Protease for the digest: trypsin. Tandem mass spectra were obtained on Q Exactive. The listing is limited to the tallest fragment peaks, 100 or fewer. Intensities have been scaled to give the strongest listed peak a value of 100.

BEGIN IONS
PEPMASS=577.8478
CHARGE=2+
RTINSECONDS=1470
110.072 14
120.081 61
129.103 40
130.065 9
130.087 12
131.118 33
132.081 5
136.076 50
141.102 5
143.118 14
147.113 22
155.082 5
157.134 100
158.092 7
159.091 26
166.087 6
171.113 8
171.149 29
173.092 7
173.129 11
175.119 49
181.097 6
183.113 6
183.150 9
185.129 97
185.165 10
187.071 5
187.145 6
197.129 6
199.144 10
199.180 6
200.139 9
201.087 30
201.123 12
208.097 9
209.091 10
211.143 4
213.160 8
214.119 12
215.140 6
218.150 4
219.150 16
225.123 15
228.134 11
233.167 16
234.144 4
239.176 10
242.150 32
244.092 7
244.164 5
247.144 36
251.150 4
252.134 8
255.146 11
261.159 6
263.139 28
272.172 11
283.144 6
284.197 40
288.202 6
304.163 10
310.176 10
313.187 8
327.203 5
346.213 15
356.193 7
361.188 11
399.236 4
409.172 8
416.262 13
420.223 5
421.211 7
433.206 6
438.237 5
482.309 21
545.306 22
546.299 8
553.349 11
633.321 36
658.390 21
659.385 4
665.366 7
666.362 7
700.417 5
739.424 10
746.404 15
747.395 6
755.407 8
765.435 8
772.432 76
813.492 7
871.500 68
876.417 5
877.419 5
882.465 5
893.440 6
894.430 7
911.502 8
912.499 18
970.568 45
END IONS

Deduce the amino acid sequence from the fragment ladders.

Charge 2+ and m/z 577.8478 put the neutral mass of the precursor at 1153.681 Da.

Reading the y ions from the C-terminus, with water plus a proton (19.018) as the start:
y1 175.119: +156.101 = R
y2 288.202: +113.083 = L/I
y3 416.262: +128.060 = Q
y4 545.306: +129.044 = E
y5 658.390: +113.084 = L/I
y6 772.432: +114.042 = N
y7 871.500: +99.068 = V
y8 970.568: +99.068 = V
What is left from the last y ion to MH+: 184.12 = a gap that could be A + L/I

b series read N-terminus first; origin at a proton (1.007):
b2 185.129: +184.122 = a gap that could be A + L/I
b3 284.197: +99.068 = V

These steps get as far as (184.122 Da)VVNLEQLR, leaving the gaps open. L is written for L/I.

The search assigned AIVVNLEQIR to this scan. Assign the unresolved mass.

The gap of 184.122 is AI, calculated 184.121.
The peptide's calculated mass is 1153.682 Da.

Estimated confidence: very high, 99%
Interpreted peaks:
a2 157.134
b2 185.129
y6 772.432
y7 871.500
y1 175.119
y8 970.568
b3 284.197
y4 545.306
y5 658.390
y3 416.262
y6-NH3 755.407
int. VVN 313.187
y1-NH3 158.092
y2 288.202
int. VNL 327.203
y3-NH3 399.236